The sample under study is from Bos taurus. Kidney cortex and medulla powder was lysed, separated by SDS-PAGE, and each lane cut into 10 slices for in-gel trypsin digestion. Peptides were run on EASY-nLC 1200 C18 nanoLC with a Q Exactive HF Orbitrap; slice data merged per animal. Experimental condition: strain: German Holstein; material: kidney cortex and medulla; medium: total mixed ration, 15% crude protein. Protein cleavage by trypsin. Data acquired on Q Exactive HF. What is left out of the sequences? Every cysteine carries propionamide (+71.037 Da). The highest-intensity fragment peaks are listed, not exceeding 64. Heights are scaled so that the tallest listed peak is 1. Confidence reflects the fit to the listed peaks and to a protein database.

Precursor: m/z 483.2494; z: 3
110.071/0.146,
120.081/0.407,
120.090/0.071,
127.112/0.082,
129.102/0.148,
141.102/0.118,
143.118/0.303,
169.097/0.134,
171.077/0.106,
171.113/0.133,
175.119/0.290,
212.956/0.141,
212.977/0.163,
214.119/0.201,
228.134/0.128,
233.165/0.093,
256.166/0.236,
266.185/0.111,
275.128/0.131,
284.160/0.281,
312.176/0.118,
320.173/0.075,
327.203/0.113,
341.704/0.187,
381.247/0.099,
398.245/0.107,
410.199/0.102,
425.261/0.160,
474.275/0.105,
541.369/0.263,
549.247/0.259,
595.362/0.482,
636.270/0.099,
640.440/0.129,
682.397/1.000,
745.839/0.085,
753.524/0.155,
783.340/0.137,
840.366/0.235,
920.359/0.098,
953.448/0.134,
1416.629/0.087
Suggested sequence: AVGVPALGFSPM[Dioxidation]NR
Estimated probability: 0.85
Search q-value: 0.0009 | Taxon: Bos taurus | Order taken from the database: A1-V2, P5-A6, P11-N13
Annotation: 120.08 [imm(F)] | 143.12 [a2] | 171.11 [b2] | 175.12 [y1] | 228.13 [b3] | 256.17 [int(VGV)] | 275.13 [y4 2+] | 327.20 [b4] | 381.25 [int(VPAL)] | 549.25 [y4] | 636.27 [y5] | 783.34 [y6] | 840.37 [y7] | 953.45 [y8]